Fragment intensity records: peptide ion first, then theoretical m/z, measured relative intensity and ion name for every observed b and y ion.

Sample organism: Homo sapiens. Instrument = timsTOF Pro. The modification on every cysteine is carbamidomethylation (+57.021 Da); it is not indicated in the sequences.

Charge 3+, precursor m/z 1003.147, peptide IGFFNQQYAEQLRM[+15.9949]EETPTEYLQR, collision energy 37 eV
318.181 <48> <b3+>
465.250 <63> <b4+>
579.293 <34> <b5+>
579.325 <65> <y4+>
707.351 <100> <b6+>
784.872 <56> <y12++>
835.410 <50> <b7+>
841.414 <50> <y13++>
871.920 <55> <b14++>
905.444 <62> <y14++>
906.468 <11> <y7+>
969.965 <23> <y15++>
998.473 <69> <b8+>
1000.962 <60> <b16++>
1005.483 <85> <y16++>
1007.516 <22> <y8+>
1051.486 <86> <b17++>
1087.015 <87> <y17++>
1136.558 <42> <y9+>
1151.044 <69> <y18++>
1198.553 <25> <b10+>
1215.057 <49> <b20++>
1272.095 <79> <y20++>
1296.589 <59> <b21++>
1345.629 <58> <y21++>

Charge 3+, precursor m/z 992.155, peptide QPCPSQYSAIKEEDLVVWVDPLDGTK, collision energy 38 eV
630.346 <35> <y6+>
671.374 <59> <y12++>
698.293 <69> <b6+>
745.373 <100> <y7+>
844.441 <36> <y8+>
861.356 <49> <b7+>
923.438 <47> <b16++>
948.388 <38> <b8+>
1030.520 <45> <y9+>
1129.589 <27> <y10+>
1132.509 <63> <b10+>
1228.657 <10> <y11+>
1246.631 <39> <y22++>
1260.604 <21> <b11+>
1295.158 <10> <y23++>

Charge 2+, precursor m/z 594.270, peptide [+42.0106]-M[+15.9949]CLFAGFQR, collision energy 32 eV
350.084 <88> <b2+>
450.246 <62> <y3+>
463.168 <66> <b3+>
507.267 <72> <y4+>
578.305 <74> <y5+>
610.236 <59> <b4+>
681.273 <63> <b5+>
725.373 <100> <y6+>
838.457 <63> <y7+>
998.488 <17> <y8+>

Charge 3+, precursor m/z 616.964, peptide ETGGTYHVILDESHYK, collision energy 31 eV
310.176 <34> <y2+>
446.214 <90> <y7++>
447.235 <34> <y3+>
479.735 <20> <b9++>
534.267 <43> <y4+>
536.277 <26> <b10++>
609.251 <25> <b6+>
620.820 <36> <y10++>
658.312 <27> <b12++>
663.310 <21> <y5+>
702.351 <43> <y11++>
746.310 <25> <b7+>
752.875 <5> <y12++>
770.357 <11> <b14++>
778.337 <100> <y6+>
781.386 <24> <y13++>
809.897 <43> <y14++>
845.379 <12> <b8+>
860.420 <25> <y15++>
891.421 <69> <y7+>
958.463 <22> <b9+>
1004.505 <23> <y8+>
1071.547 <6> <b10+>
1103.573 <30> <y9+>
1240.632 <12> <y10+>

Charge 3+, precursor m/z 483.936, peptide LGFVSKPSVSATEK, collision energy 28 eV
318.181 <42> <b3+>
377.203 <27> <y3+>
409.716 <63> <y8++>
417.250 <18> <b4+>
448.240 <33> <y4+>
473.764 <46> <y9++>
517.280 <14> <y10++>
535.272 <33> <y5+>
566.814 <15> <y11++>
634.341 <35> <y6+>
640.348 <34> <y12++>
652.348 <38> <b13++>
668.859 <27> <y13++>
721.373 <35> <y7+>
818.425 <100> <y8+>
946.520 <42> <y9+>
1033.552 <16> <y10+>

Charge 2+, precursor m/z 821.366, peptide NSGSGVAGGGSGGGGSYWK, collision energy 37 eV
333.192 <53> <y2+>
403.157 <100> <b5+>
496.255 <35> <y3+>
502.226 <49> <b6+>
573.263 <75> <b7+>
583.287 <33> <y4+>
697.330 <65> <y6+>
744.327 <35> <b10+>
754.352 <63> <y7+>
811.373 <76> <y8+>
898.405 <39> <y9+>
955.427 <60> <y10+>
1002.424 <81> <b14+>
1012.448 <93> <y11+>
1069.470 <35> <y12+>
1140.507 <43> <y13+>
1239.575 <53> <y14+>
1309.540 <40> <b17+>
1440.650 <63> <y17+>

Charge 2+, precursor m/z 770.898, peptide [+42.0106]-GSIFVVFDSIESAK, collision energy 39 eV
300.155 <80> <b3+>
305.182 <86> <y3+>
434.225 <55> <y4+>
447.224 <96> <b4+>
546.292 <48> <b5+>
547.309 <44> <y5+>
634.341 <76> <y6+>
645.361 <64> <b6+>
749.368 <65> <y7+>
792.429 <11> <b7+>
896.436 <100> <y8+>
995.504 <55> <y9+>
1094.573 <71> <y10+>
1241.641 <69> <y11+>
1354.725 <16> <y12+>